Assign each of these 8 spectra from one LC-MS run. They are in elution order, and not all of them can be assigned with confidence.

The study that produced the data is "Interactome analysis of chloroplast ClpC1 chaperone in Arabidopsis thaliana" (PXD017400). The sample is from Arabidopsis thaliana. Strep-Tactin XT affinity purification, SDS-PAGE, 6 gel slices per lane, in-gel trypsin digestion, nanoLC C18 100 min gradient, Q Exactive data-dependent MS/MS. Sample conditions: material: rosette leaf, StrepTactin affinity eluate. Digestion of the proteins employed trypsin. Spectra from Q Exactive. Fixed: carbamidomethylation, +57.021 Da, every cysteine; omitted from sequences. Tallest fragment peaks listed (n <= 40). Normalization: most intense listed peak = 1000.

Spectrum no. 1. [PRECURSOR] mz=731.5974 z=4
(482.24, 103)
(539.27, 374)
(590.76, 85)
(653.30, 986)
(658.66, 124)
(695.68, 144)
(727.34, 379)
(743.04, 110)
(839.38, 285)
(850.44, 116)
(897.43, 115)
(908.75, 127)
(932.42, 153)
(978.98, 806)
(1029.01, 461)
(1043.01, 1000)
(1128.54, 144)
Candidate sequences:
1. LSWGRSPNKQWRSDSGNQWNGGYSR (tentative)
Marked peaks:
482.24	y4
653.30	y6
695.68	b18^3
727.34	precursor-NH3^4
839.38	y7
978.98	b17^2
1043.01	b18^2

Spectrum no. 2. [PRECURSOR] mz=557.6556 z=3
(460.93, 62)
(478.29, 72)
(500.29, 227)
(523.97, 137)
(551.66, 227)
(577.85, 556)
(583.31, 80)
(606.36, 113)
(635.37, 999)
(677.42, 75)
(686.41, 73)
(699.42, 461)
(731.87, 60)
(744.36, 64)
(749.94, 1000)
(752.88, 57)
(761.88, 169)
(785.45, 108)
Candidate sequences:
1. TATKDAGRIAGLEVLR (good)
Marked peaks:
523.97	y15^3
551.66	precursor-H2O^3
577.85	y11^2
635.37	y12^2
686.41	y6
699.42	y13^2
749.94	y14^2
785.45	y15^2

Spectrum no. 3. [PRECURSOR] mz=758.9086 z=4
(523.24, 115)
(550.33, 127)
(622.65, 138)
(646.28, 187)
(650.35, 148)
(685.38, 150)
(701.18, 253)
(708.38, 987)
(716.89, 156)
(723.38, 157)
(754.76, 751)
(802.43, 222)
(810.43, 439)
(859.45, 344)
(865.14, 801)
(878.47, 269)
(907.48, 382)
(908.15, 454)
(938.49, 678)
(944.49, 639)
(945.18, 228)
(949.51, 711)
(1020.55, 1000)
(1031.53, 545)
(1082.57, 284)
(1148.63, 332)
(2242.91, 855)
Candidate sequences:
1. ALQQSTLKTWAGKEENVKAAQEALYVR (good)
Marked peaks:
550.33	y4
810.43	y14^2
878.47	y7
907.48	y24^3
938.49	y17^2
949.51	y8
1020.55	y9
1031.53	y18^2
1148.63	y10

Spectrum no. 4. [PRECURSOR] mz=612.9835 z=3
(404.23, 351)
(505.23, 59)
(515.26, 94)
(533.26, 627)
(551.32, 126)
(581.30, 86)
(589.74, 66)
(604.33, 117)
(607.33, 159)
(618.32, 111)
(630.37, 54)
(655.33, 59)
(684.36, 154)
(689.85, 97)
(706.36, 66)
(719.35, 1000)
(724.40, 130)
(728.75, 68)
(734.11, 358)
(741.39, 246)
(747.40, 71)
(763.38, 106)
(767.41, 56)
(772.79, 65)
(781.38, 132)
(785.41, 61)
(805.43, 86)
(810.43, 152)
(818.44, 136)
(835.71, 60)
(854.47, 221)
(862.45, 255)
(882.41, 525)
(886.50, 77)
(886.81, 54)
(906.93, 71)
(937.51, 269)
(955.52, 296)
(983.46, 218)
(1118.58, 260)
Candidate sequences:
1. GLGAGKAADLTYWESAAR (good)
Marked peaks:
515.26	y5-H2O
533.26	y5
719.35	y6
741.39	b9
854.47	b10
882.41	y7
937.51	b11-H2O
955.52	b11
983.46	y8
1118.58	b12

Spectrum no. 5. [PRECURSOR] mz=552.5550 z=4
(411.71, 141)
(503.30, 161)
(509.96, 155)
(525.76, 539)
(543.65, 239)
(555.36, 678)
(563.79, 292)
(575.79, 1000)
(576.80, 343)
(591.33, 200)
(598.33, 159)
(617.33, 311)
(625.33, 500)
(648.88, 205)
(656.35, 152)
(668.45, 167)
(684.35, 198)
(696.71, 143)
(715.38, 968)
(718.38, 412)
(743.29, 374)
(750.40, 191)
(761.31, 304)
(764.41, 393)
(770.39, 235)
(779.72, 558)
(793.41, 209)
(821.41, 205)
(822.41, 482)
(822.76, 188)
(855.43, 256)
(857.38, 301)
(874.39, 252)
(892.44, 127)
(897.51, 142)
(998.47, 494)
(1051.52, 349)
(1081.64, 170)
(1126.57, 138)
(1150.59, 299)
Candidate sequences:
1. VRISVLNDALKSMYNAEKR (good)
Marked peaks:
503.30	y4
555.36	b5
563.79	y9^2
617.33	y5
648.88	b12^2
668.45	b6
770.39	y13^2
897.51	b8
998.47	y8
1081.64	b10
1126.57	y9

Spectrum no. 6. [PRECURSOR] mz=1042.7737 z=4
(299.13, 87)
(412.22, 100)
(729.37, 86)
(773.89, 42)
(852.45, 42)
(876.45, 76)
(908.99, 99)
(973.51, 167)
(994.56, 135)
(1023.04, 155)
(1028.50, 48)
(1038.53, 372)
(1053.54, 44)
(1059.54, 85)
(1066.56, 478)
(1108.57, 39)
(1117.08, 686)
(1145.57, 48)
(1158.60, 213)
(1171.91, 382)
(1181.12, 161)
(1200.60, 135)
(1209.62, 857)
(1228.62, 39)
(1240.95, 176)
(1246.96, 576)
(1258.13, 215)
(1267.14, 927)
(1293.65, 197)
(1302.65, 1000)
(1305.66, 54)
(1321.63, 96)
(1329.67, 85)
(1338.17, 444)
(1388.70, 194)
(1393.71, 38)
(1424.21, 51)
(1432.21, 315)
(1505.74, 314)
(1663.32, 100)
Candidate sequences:
1. NTTLPTSKSEVFSTAADGQTSVEINVLQGEREFVRDNK (good)
Marked peaks:
412.22	b4-H2O
773.89	b15-H2O^2
852.45	y14^2
908.99	y15^2
973.51	y16^2
1023.04	y17^2
1059.54	b10
1066.56	y18^2
1108.57	y19-NH3^2
1117.08	y19^2
1158.60	b11
1181.12	y20^2
1200.60	y21-H2O^2
1209.62	y21^2
1246.96	y34^3
1258.13	y22-H2O^2
1267.14	y22^2
1293.65	y23-H2O^2
1302.65	y23^2
1305.66	b12
1329.67	y24-NH3^2
1338.17	y24^2
1388.70	y25^2
1432.21	y26^2
1505.74	y27^2
1663.32	y30^2

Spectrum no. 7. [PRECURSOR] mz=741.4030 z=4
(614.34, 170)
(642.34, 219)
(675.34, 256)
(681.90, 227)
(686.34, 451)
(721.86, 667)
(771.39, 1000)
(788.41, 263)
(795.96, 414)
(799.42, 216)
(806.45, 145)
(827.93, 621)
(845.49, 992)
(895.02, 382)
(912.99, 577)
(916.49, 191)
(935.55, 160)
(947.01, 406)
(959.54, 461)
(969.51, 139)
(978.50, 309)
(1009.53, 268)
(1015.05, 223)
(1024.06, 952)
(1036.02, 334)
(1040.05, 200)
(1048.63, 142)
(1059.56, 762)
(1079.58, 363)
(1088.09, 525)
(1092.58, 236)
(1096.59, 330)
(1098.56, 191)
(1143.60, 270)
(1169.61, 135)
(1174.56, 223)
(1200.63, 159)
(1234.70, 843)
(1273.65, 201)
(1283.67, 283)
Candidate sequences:
1. SKTTEQLQEEVVDLKGELFMLRLQK (good)
Marked peaks:
675.34	b6
681.90	y11^2
771.39	b7-NH3
788.41	b7
795.96	y13^2
845.49	y14^2
895.02	y15^2
916.49	b8
935.55	y7
959.54	y16^2
1015.05	y17-H2O^2
1024.06	y17^2
1048.63	y8
1079.58	y18-NH3^2
1088.09	y18^2
1174.56	b10
1234.70	y10
1273.65	b11

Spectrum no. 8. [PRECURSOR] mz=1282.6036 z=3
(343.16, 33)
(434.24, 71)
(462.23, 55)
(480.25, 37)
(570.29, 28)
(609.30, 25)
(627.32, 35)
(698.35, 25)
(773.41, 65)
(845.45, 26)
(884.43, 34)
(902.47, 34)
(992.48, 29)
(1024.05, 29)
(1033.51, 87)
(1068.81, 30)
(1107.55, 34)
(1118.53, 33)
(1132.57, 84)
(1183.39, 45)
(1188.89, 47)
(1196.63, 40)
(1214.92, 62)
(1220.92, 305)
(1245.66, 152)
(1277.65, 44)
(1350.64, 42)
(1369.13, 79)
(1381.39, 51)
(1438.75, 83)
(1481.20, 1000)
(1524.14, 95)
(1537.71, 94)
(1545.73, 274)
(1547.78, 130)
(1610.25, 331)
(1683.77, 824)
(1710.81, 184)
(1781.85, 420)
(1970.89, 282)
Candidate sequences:
1. EGPPVFEQPEMTYEKLMEYGNMLVMEQENVKR (good)
Marked peaks:
343.16	internal ENV
462.23	b5-H2O
480.25	b5
570.29	internal PPVFE
609.30	b6-H2O
627.32	b6
698.35	internal PPVFEQ
884.43	b8
902.47	y7
1033.51	y8
1132.57	y9
1245.66	y10
1545.73	y25^2
1547.78	y13
1610.25	y26^2
1683.77	y27^2
1710.81	y14
1781.85	y29^2
1970.89	y16